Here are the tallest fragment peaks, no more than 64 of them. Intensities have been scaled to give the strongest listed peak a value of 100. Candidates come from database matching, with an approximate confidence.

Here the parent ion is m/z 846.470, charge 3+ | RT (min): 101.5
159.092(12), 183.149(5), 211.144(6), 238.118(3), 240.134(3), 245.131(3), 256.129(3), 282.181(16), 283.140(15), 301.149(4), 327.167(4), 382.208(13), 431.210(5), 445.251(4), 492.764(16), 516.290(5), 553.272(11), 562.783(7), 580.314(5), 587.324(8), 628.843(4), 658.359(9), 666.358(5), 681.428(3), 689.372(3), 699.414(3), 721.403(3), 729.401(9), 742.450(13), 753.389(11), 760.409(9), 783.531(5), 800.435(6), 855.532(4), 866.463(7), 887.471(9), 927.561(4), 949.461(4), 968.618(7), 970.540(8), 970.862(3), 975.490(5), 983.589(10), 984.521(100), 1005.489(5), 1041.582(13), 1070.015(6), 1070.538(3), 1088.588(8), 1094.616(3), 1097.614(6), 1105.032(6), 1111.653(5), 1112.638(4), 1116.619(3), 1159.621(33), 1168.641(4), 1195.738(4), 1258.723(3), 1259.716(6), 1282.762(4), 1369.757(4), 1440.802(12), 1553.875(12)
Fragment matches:
445.251	y5
516.290	y6 +A
587.324	y7 +A
658.359	y8 +A
729.401	y9 +A
800.435	y10 +A
887.471	y11 +S
984.521	y12 +P
492.764	y12²⁺
1097.614	y13 +I
1168.641	y14 +A
301.149	b3 +[Carbamyl]-GLS
975.490	b10
1088.588	b11 +L
1159.621	b12 +A
580.314	b12²⁺
628.843	b13²⁺ +P
1369.757	b14 +L
1440.802	b15 +A
1553.875	b16 +I
283.140	b3-H2O
382.208	b4-H2O
183.149	int. PL-CO
211.144	int. PL
238.118	int. PSA-H2O
256.129	int. PSA
282.181	int. LAP
327.167	int. PSAA
Hits:
1. [Carbamyl]-GLSVPNVHGALAPLAIPSAAAAAAAAGR (99%)
PTMs: carbamylation on the N-terminus; Elemental formula: C111H185N35O33; Theoretical neutral mass: 2536.3874 Da; Bonds covered: 15 of 27; Species: Homo sapiens; Residues whose order the peaks leave open: G1-S3, V4-A10, A24-R28

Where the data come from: Sample: Homo sapiens. Sample conditions: strain: NB4; material: cells; medium: RPMI-1640; method: label-free nanoLC-MS/MS, Q Exactive, Top10 HCD. Fragmentation | HCD.